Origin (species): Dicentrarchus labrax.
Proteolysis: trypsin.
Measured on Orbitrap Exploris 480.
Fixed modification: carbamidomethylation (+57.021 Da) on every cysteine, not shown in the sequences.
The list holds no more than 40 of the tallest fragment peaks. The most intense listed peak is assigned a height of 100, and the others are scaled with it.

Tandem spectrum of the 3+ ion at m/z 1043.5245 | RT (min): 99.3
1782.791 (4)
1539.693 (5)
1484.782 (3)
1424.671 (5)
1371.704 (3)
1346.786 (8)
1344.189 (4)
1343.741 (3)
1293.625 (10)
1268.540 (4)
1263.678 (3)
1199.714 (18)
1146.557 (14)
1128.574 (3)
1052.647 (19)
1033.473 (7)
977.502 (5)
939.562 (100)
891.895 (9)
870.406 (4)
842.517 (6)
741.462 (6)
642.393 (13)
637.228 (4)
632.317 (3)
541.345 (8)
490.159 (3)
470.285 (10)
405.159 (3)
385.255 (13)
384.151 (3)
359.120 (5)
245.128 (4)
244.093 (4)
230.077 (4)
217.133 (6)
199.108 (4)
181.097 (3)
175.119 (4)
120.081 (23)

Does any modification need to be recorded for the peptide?
No, nothing to report.

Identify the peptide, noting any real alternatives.
ADNTIFAHYIFMDNEFFLPTVTGVPLR
Estimated confidence: 0.99

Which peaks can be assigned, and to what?
120.081 = imm. F; 175.119 = y1; 181.097 = internal PT-18; 199.108 = internal PT; 230.077 = internal DN; 244.093 = internal NE; 359.120 = internal DNE; 384.151 = b4-18; 385.255 = y3; 470.285 = y9(2+); 490.159 = internal MDNE; 541.345 = y5; 642.393 = y6; 741.462 = y7; 842.517 = y8; 870.406 = b8; 891.895 = b15(2+); 939.562 = y9; 1033.473 = b9; 1052.647 = y10; 1146.557 = b10; 1199.714 = y11; 1293.625 = b11; 1346.786 = y12; 1424.671 = b12; 1539.693 = b13; 1782.791 = b15

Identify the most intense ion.
mz=939.562; ion=y9; description=the last 9 residues (PTVTGVPLR), charge 1+

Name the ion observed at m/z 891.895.
The peak at m/z 891.895 is b15(2+): the first 15 residues (ADNTIFAHYIFMDNE), charge 2+.

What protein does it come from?
Vitellogenin domain-containing protein (apobb.1, A0A8C4GX89), residues 795 to 821 (other genes whose proteins hold it: 1).